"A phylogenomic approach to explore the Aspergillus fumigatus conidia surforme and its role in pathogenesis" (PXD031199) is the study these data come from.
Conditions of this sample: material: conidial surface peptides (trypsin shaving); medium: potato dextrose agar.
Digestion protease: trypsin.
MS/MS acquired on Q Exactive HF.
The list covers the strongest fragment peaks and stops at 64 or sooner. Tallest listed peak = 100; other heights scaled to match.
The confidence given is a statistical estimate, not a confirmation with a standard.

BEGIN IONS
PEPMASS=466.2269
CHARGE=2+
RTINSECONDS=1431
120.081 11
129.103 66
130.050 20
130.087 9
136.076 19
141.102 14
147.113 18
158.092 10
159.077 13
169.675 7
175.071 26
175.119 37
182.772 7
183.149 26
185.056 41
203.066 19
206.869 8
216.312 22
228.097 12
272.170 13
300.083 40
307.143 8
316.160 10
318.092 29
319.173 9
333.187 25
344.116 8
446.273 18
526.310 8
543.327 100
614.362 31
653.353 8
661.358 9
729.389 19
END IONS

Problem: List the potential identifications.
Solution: DSDAPIGTR (confidence 99%)

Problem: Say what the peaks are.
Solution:
543.327 → y5
185.056 → b2-H2O
300.083 → b3-H2O
175.119 → y1
614.362 → y6
318.092 → b3
175.071 → a2
333.187 → y3
729.389 → y7
203.066 → b2
446.273 → y4
159.077 → int(GT)
272.170 → y5^2
316.160 → y3-NH3
158.092 → y1-NH3

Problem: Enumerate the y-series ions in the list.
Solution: y1, y3, y4, y5, y6 and y7.

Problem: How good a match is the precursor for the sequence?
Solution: Taking 466.2276 as the calculated m/z, the error equals -1.5 ppm.

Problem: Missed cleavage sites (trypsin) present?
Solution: None were missed.